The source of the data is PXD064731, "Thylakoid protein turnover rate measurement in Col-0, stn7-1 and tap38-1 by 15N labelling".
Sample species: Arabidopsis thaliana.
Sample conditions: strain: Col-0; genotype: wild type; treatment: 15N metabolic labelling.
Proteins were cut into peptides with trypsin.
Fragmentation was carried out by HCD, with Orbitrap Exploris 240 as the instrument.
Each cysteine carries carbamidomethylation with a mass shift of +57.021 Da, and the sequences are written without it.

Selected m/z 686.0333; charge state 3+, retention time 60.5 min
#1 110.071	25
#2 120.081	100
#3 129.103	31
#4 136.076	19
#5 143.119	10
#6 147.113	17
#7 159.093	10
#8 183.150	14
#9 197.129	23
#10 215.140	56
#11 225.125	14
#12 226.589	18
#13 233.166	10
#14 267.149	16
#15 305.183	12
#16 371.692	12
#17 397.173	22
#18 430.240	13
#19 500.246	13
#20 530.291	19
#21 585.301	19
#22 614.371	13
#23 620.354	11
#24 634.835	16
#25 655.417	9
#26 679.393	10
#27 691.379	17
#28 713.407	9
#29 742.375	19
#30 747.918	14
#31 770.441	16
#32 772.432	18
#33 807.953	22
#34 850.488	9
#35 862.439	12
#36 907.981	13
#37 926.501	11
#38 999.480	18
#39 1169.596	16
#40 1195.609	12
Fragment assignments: imm. H at 110.071; imm. F at 120.081; y1-H2O at 129.103; y1 at 147.113; a2 at 215.140; b2-H2O at 225.125; y3 at 305.183; b4-H2O at 397.173; y9++ at 500.246; y11++ at 585.301; y12++ at 634.835; y13++ at 691.379; y14++ at 747.918; y8 at 862.439; b9-H2O at 926.501; y9 at 999.480; y11 at 1169.596
First choice: ELGDFLLVGIHNDQTVSAK (90%)
Mods: none
Formula: C91H146N24O30
Source protein: Ethanolamine-phosphate cytidylyltransferase (PECT1, Q9ZVI9)
Position in protein: 279-297
Taxon: Arabidopsis thaliana
Measured neutral mass: 2055.078 Da
Residues the ladder does not order: E1-F5, G9-I10, N12-V16, S17-A18